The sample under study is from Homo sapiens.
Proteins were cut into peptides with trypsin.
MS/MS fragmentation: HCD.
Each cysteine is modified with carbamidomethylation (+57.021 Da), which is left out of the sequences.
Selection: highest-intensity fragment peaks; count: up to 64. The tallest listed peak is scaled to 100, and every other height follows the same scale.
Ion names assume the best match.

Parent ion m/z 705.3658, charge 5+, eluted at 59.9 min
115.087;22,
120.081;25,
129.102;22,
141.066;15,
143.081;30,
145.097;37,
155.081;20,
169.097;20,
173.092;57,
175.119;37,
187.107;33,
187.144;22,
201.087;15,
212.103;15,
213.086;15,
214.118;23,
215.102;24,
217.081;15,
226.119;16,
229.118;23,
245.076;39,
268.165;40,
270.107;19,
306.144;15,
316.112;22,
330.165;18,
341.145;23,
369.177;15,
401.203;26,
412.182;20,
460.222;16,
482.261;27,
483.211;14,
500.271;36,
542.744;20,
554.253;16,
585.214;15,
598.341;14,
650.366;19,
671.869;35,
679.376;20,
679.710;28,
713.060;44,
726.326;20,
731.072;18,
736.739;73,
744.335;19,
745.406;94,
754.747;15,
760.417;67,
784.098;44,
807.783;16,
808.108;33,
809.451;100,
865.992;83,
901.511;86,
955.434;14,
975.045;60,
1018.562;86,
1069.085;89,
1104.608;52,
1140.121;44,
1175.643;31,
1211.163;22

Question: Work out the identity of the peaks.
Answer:
| m/z | ion |
|---|---|
| 115.09 | int AA-CO |
| 120.08 | imm F |
| 143.08 | int AA |
| 145.10 | a2+ |
| 155.08 | b2-H2O+ |
| 173.09 | b2+ |
| 175.12 | y1+ |
| 187.11 | int DV-CO |
| 201.09 | int EA |
| 214.12 | int AAA |
| 215.10 | int DV |
| 217.08 | int DE-CO |
| 229.12 | int LD |
| 245.08 | int DE |
| 268.17 | b3-H2O+ |
| 306.14 | int SFA |
| 316.11 | int DEA |
| 330.17 | int TLD |
| 401.20 | b4+ |
| 482.26 | b5-H2O+ |
| 500.27 | b5+ |
| 598.34 | y10++ |
| 650.37 | y16+++ |
| 671.87 | y11++ |
| 679.38 | y17+++ |
| 679.71 | y17+++ isotope |
| 713.06 | y18+++ |
| 726.33 | b7-H2O+ |
| 736.74 | y19+++ |
| 744.34 | b7+ |
| 745.41 | y12++ |
| 760.42 | y20+++ |
| 784.10 | y21+++ |
| 807.78 | y22+++ |
| 809.45 | y13++ |
| 865.99 | y14++ |
| 901.51 | y15++ |
| 955.43 | b10-H2O+ |
| 975.05 | y16++ |
| 1018.56 | y17++ |
| 1069.09 | y18++ |
| 1104.61 | y19++ |
| 1140.12 | y20++ |
| 1175.64 | y21++ |
| 1211.16 | y22++ |

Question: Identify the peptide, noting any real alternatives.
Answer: ATLDVDEAGTEAAAATSFAIKFFSAQTNRHILR
Estimated confidence: near certain
Lower-ranked matches: none close

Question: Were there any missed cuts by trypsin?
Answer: Cleavage was missed after K21 and R29, for a total of 2.

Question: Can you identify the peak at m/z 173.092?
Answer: m/z 173.092 represents b2+, namely the first 2 residues (AT), charge 1+.

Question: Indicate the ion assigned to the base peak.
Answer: m/z 809.451 is labelled y13++, which refers to the last 13 residues (KFFSAQTNRHILR), charge 2+.

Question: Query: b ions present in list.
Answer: b2, b4, b5 and b7.